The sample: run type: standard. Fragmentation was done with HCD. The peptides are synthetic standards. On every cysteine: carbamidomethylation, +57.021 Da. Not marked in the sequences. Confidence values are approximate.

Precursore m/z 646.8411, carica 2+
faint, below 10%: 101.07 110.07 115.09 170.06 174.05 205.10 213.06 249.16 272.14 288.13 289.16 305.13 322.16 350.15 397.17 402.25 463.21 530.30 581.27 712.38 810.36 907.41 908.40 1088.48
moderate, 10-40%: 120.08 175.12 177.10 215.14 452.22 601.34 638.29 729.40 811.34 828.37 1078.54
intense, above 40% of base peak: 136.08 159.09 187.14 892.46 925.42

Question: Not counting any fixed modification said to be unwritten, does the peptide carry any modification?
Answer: None.

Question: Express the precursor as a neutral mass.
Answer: A neutral mass of 1291.668 Da follows from (m/z − 1.00728) × 2.

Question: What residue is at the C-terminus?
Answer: Arginine, symbol R.

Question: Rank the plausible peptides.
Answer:
- TLWYQAQLNR - 0.99

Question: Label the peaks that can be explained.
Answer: 101.07 = imm(Q) | 136.08 = imm(Y) | 159.09 = imm(W) | 175.12 = y1 | 187.14 = a2 | 215.14 = b2 | 272.14 = y2-NH3 | 289.16 = y2 | 322.16 = internal WY-CO | 350.15 = internal WY | 402.25 = y3 | 530.30 = y4 | 601.34 = y5 | 712.38 = y6-NH3 | 729.40 = y6 | 892.46 = y7 | 1078.54 = y8